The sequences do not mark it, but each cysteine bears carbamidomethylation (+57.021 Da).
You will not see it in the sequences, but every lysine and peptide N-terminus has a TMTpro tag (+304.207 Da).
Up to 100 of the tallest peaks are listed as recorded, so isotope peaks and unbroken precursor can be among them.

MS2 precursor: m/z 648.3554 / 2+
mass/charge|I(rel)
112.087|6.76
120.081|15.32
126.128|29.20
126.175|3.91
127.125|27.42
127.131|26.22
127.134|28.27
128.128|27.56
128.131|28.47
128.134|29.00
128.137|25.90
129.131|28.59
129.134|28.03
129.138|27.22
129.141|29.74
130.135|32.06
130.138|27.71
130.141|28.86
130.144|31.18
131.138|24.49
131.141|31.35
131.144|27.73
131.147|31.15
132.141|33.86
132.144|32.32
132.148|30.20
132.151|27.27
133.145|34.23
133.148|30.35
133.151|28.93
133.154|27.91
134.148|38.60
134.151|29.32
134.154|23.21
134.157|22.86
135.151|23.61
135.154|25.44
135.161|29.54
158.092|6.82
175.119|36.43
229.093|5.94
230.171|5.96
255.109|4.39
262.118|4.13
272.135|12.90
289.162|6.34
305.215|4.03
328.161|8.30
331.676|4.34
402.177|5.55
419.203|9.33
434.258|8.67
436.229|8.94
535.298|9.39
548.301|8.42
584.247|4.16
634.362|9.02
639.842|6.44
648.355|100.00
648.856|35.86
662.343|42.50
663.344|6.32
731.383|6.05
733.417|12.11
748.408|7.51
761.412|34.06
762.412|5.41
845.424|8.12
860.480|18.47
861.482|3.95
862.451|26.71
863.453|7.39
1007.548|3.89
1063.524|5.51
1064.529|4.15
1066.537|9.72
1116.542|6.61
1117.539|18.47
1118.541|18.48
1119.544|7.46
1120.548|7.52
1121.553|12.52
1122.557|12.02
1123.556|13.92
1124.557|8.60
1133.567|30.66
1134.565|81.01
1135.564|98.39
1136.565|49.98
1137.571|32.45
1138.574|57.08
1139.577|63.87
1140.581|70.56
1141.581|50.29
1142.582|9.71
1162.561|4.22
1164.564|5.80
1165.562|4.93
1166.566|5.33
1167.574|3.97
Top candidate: ENNVVFNR
Estimated confidence: 0.99
Next best: none found
Formula: C50[13C]7H91N15[15N]2O17; Monoisotopic mass: 1294.6954 Da; Cleavages seen: 7 of 7; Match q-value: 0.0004; Protein's organism: Homo sapiens; Measured neutral mass: 1294.696 Da; Order taken from the database: none
Interpreted peaks: 112.087 is imm R-NH3, 120.081 is imm F, 126.128 is tag reporter, 127.125 is tag reporter, 127.131 is tag reporter, 127.134 is tag reporter, 128.128 is tag reporter, 128.131 is tag reporter, 128.134 is tag reporter, 128.137 is tag reporter, 129.131 is tag reporter, 129.134 is tag reporter, 129.138 is tag reporter, 129.141 is tag reporter, 130.135 is tag reporter, 130.138 is tag reporter, 130.141 is tag reporter, 130.144 is tag reporter, 131.138 is tag reporter, 131.141 is tag reporter, 131.144 is tag reporter, 131.147 is tag reporter, 132.141 is tag reporter, 132.144 is tag reporter, 132.148 is tag reporter, 132.151 is tag reporter, 133.145 is tag reporter, 133.148 is tag reporter, 133.151 is tag reporter, 133.154 is tag reporter, 134.148 is tag reporter, 134.151 is tag reporter, 134.154 is tag reporter, 134.157 is tag reporter, 135.151 is tag reporter, 135.154 is tag reporter, 135.161 is tag reporter, 158.092 is y(1)-NH3, 175.119 is y(1), 272.135 is y(2)-NH3, 289.162 is y(2), 305.215 is tag ion, 328.161 is internal NNV, 419.203 is y(3)-NH3, 434.258 is b(1), 436.229 is y(3), 535.298 is y(4), 548.301 is b(2), 634.362 is y(5), 639.842 is p-NH3(2+), 648.355 is p(2+), 648.856 is p(2+) M+1, 662.343 is b(3), 663.344 is b(3) M+1, 731.383 is y(6)-NH3, 733.417 is a(4), 748.408 is y(6), 761.412 is b(4), 762.412 is b(4) M+1, 845.424 is y(7)-NH3, 860.480 is b(5), 861.482 is b(5) M+1, 862.451 is y(7), 863.453 is y(7) M+1, 1007.548 is b(6)

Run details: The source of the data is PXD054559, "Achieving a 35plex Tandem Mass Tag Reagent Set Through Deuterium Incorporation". The sample was taken from Homo sapiens. Sample conditions: material: cells. The proteins were cleaved with trypsin. Frag. method: HCD.